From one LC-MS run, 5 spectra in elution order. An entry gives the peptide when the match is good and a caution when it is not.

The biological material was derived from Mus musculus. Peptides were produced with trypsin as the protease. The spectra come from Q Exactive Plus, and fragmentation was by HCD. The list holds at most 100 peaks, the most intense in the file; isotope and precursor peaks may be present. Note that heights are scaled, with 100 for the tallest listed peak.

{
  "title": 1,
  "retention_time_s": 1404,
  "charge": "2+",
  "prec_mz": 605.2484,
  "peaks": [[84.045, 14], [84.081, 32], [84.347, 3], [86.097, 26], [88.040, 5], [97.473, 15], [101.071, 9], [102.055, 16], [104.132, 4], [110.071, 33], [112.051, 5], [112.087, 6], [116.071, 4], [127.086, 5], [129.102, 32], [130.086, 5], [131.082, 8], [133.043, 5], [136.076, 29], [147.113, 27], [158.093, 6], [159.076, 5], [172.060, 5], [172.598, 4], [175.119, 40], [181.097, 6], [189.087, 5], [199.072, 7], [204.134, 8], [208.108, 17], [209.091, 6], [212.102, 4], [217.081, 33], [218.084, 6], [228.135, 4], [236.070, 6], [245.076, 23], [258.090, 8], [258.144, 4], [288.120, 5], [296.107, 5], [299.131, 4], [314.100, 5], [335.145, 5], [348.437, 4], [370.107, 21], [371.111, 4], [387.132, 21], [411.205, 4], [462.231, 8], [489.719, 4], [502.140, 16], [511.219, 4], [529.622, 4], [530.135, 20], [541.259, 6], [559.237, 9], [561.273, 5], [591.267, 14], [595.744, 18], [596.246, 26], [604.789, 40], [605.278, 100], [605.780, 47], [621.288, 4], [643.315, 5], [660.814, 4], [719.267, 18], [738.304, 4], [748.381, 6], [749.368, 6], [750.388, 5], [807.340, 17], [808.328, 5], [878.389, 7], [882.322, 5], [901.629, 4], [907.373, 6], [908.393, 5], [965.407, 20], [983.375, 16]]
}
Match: QPTYC(cam)SHC(cam)R via the M+1 peak
Reliability: probable, 90%
Could also be: DESASEESEAR [unlikely, 5%]
Another sequence also explains some of the peaks.
Calculated mass: 1207.4863 Da
Precursor neutral mass: 1208.482 Da (M+1 peak)
Annotated peaks for the first candidate: 175.12 -> y1; 335.15 -> y2; 559.24 -> y4; 719.27 -> y5; 882.32 -> y6; 983.38 -> y7; 158.09 -> y1-NH3; 208.11 -> b2-H2O; 209.09 -> b2-NH3; 101.07 -> a1; 595.74 -> prec-H2O++; 596.25 -> prec-NH3++; 84.05 -> immonium Q-NH3; 110.07 -> immonium H; 112.09 -> immonium R-NH3; 133.04 -> immonium C(cam); 136.08 -> immonium Y

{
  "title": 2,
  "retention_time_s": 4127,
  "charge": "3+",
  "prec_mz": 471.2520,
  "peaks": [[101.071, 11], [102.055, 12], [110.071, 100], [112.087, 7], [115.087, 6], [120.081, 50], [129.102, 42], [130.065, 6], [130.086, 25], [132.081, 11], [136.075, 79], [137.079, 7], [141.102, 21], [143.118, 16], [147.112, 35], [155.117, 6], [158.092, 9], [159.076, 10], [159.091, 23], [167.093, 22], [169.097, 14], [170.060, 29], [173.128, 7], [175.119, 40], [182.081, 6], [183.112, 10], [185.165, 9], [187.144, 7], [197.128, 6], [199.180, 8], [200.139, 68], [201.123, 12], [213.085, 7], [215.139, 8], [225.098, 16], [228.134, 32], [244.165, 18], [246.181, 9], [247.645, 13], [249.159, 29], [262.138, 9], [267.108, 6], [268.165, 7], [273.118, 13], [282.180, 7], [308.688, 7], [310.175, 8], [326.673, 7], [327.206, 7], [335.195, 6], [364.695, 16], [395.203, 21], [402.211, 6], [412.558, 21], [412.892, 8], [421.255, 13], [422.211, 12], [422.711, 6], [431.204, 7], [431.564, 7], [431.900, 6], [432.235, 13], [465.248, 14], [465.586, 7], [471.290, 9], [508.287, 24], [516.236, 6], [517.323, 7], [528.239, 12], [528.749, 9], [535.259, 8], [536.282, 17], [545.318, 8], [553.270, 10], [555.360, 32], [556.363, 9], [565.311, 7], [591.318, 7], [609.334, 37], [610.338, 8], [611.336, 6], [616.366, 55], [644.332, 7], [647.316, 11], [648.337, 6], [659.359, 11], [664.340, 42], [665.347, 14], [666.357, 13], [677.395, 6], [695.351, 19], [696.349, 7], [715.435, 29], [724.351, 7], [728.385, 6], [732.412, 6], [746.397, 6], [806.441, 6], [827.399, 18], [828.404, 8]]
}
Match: TGH(cam)SLLHTLYGR
Reliability: possible, 45%
Could also be: (cam)-TGHSLLHTLYGR [unlikely, 25%]
The doubt is over which residue is modified.
Precursor neutral mass: 1410.734 Da
Annotated peaks for the first candidate: 175.12 -> y1; 395.20 -> y3; 508.29 -> y4; 609.33 -> y5; 746.40 -> y6; 159.08 -> b2; 553.27 -> b5; 402.21 -> b7++; 158.09 -> y1-NH3; 591.32 -> y5-H2O; 728.39 -> y6-H2O; 364.70 -> y6-H2O++; 535.26 -> b5-H2O; 465.25 -> prec-H2O+++; 110.07 -> immonium H; 112.09 -> immonium R-NH3; 136.08 -> immonium Y; 137.08 -> immonium Y isotope; 465.59 -> prec-H2O+++ isotope; 610.34 -> y5 isotope; 611.34 -> y5 2nd isotope

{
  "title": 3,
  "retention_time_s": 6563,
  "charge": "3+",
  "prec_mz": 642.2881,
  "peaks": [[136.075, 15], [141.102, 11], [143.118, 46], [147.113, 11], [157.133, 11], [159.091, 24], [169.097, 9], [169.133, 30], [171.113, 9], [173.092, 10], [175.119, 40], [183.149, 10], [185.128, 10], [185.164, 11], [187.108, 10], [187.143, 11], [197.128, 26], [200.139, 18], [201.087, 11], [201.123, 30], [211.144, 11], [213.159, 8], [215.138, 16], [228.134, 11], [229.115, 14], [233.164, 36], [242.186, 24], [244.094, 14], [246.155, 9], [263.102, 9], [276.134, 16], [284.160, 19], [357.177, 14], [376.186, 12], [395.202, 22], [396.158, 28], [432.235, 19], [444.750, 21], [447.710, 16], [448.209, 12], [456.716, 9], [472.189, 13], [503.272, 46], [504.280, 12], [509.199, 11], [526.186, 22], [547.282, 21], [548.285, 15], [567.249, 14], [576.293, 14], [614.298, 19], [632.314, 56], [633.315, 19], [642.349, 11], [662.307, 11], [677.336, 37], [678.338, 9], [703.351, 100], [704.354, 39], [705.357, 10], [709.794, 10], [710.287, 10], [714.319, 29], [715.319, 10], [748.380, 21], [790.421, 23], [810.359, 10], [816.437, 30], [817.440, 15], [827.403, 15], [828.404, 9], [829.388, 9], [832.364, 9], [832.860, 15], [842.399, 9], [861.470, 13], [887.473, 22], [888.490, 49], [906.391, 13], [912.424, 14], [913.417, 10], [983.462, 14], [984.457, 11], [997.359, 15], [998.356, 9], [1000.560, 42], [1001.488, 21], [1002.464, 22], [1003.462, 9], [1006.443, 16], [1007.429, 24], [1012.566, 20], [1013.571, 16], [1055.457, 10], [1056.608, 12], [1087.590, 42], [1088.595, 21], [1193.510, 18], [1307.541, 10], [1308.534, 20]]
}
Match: IFDLQDWSQ(deam)EDERDK
Reliability: probable, 90%
Calculated mass: 1923.8487 Da
Precursor mass error: -3.2 ppm
Protein match: Succinate--CoA ligase [ADP-forming] subunit beta, mitochondrial (Sucla2, Q9Z2I9)
Location: 288-302
Precursor neutral mass: 1923.842 Da
Annotated peaks: 147.11 -> y1; 547.28 -> y4; 662.31 -> y5; 1007.43 -> y8; 1193.51 -> y9; 1308.53 -> y10; 832.86 -> y13++; 906.39 -> y14++; 376.19 -> b3; 832.36 -> b13++; 709.79 -> y11-H2O++; 710.29 -> y11-NH3++; 233.16 -> a2; 159.09 -> immonium W; 548.29 -> y4 isotope

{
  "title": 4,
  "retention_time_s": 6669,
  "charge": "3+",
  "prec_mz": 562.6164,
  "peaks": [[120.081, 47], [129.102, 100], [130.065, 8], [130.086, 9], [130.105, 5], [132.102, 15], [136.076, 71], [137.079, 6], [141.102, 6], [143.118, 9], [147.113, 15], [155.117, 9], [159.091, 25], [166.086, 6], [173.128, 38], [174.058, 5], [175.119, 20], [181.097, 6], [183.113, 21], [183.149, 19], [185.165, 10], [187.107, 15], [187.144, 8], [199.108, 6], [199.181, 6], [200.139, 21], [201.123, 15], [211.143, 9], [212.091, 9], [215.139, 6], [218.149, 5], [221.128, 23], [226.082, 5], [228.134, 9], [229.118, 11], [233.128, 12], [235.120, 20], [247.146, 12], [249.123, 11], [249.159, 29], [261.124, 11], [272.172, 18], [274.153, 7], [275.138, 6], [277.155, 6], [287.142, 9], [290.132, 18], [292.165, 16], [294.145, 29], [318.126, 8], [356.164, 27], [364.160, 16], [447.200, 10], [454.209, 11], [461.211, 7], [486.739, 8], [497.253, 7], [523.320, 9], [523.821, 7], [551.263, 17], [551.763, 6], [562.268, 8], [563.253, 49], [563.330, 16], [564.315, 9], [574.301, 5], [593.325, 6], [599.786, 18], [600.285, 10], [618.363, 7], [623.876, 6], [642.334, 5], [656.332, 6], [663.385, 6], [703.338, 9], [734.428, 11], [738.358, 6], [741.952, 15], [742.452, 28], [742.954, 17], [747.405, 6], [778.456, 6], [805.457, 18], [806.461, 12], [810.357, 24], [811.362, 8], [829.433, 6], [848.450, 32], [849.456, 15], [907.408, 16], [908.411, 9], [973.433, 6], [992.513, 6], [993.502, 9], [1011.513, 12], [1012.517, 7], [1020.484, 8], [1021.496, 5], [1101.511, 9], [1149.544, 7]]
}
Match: KYPYWPHQ(deam)PIENL
Reliability: probable, 95%
Calculated mass: 1684.8249 Da
Precursor mass error: +1.4 ppm
Protein match: ATP synthase peripheral stalk subunit d, mitochondrial (Atp5pd, Q9DCX2)
Location: 149-161
Precursor neutral mass: 1684.827 Da
Annotated peaks: 132.10 -> y1; 292.17 -> b2; 738.36 -> b5; 486.74 -> b7++; 1101.51 -> b8; 551.26 -> b8++; 599.79 -> b9++; 656.33 -> b10++; 228.13 -> y2-H2O; 229.12 -> y2-NH3; 274.15 -> b2-H2O; 275.14 -> b2-NH3; 136.08 -> immonium Y; 159.09 -> immonium W; 137.08 -> immonium Y isotope; 551.76 -> b8++ isotope; 600.29 -> b9++ isotope

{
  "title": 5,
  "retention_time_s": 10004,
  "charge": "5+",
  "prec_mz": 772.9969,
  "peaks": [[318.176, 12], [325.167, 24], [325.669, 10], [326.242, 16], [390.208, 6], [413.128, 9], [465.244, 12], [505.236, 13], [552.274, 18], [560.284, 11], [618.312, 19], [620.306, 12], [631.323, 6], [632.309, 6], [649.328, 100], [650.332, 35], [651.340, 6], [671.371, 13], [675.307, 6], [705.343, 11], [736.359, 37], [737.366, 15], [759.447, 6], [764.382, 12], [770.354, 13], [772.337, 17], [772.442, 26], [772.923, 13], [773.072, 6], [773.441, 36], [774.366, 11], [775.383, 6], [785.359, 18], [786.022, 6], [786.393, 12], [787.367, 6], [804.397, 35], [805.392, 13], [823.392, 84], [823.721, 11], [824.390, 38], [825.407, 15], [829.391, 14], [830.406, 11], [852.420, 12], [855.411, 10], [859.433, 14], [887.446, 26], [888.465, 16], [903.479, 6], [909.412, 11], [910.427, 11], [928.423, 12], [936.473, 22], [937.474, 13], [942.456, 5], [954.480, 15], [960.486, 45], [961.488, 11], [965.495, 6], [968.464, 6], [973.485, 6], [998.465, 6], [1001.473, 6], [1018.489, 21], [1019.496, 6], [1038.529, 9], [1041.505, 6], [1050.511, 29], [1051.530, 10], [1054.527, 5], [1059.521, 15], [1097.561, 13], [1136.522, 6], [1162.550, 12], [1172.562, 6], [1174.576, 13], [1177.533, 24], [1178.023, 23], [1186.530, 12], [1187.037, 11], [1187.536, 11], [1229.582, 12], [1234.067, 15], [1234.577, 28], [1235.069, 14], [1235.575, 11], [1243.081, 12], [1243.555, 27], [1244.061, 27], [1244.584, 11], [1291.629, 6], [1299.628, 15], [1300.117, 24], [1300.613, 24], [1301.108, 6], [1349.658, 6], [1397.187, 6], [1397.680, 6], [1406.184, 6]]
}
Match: LVLPSPLYHC(cam)LGSVGGTMVSMMHGATLLLSSPSFNGK via the M+2 peak
Reliability: probable, 90%
Calculated mass: 3857.9341 Da
Protein match: Medium-chain acyl-CoA ligase ACSF2, mitochondrial (Acsf2, Q8VCW8)
Location: 303-339
Precursor neutral mass: 3859.948 Da (M+2 peak)
Annotated peaks: 318.18 -> y3; 465.24 -> y4; 552.27 -> y5; 649.33 -> y6; 325.17 -> y6++; 736.36 -> y7; 823.39 -> y8; 936.47 -> y9; 326.24 -> b3; 631.32 -> y6-H2O; 325.67 -> y6++ isotope; 650.33 -> y6 isotope; 651.34 -> y6 2nd isotope; 737.37 -> y7 isotope; 824.39 -> y8 isotope; 937.47 -> y9 isotope